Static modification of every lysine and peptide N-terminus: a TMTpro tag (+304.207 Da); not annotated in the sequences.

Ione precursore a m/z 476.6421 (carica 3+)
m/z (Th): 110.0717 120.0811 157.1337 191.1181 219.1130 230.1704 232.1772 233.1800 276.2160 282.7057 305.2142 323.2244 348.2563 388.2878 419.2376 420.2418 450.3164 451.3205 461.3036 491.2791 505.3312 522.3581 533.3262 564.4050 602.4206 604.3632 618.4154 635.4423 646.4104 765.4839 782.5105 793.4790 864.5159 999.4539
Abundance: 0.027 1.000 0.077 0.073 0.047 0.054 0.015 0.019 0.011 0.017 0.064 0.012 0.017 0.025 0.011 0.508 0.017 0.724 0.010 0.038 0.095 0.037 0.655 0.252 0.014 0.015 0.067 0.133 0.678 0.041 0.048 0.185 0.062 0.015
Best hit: DIIFAIK
Estimated confidence: 0.50
Other possibilities: DLIFALK (prob. 0.50)
Measured neutral mass: 1426.904 Da
Peak identities under the best match:
m/z 120.0811: immonium F
m/z 191.1181: internal-FA-28
m/z 219.1130: internal-FA
m/z 282.7057: y2^2
m/z 305.2142: cleaved tag
m/z 420.2418: b1
m/z 451.3205: y1
m/z 505.3312: a2
m/z 533.3262: b2
m/z 564.4050: y2
m/z 618.4154: a3
m/z 635.4423: y3
m/z 646.4104: b3
m/z 765.4839: y4-17
m/z 782.5105: y4
m/z 793.4790: b4
m/z 864.5159: b5

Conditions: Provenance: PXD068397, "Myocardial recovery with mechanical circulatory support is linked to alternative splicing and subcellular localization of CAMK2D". The biological material was derived from Homo sapiens. Proteins were cut into peptides with trypsin. Mass spectrometer: Q Exactive HF-X. Fragments with a clear isotope pattern were recalculated as singly charged ions.